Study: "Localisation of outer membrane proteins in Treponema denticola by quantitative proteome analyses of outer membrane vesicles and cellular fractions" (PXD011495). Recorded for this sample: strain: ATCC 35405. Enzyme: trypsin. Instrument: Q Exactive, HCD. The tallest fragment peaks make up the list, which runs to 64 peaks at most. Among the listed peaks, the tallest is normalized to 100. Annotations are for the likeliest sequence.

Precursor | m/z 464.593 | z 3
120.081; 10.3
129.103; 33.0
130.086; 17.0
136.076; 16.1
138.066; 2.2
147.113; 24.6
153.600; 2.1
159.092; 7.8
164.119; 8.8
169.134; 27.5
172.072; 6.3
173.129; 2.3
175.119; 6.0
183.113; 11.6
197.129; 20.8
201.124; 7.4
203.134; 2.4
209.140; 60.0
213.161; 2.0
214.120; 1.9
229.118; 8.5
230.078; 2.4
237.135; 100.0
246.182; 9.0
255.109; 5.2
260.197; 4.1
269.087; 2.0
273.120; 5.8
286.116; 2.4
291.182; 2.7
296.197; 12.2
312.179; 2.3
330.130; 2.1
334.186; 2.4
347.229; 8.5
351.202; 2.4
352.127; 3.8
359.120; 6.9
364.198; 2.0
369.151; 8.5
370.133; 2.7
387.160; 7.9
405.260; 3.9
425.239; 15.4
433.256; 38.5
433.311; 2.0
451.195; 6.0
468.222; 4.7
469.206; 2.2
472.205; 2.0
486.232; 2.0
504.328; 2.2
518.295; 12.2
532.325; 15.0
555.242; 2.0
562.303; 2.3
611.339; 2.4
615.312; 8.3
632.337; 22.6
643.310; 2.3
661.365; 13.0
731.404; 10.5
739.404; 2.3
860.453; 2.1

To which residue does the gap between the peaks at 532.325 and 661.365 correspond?
That is a gap of 129.040, so it matches glutamate (E) (residue mass 129.043).

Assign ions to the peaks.
y1-H2O: 129.103
y1-NH3: 130.086
y1: 147.113
internal VP-CO: 169.134
internal NG: 172.072
internal TV-CO: 173.129
internal TV-H2O: 183.113
internal VP: 197.129
internal TV: 201.124
a2: 209.140
internal VN: 214.120
internal VE: 229.118
b2: 237.135
y2: 246.182
internal GNT-H2O: 255.109
internal GNT: 273.120
internal NGN: 286.116
internal VPV: 296.197
b3: 334.186
y3: 347.229
internal NGNT: 387.160
a4: 405.260
internal PVVE: 425.239
b4: 433.256
a5: 504.328
y5: 518.295
b5: 532.325
y6-NH3: 615.312
y6: 632.337
b6: 661.365
y7: 731.404
y8: 860.453

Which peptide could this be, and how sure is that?
HVPVVEVNGNTVK
Posterior probability: 0.99
Other possibilities: nothing close

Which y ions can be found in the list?
y1, y2, y3, y5, y6, y7 and y8.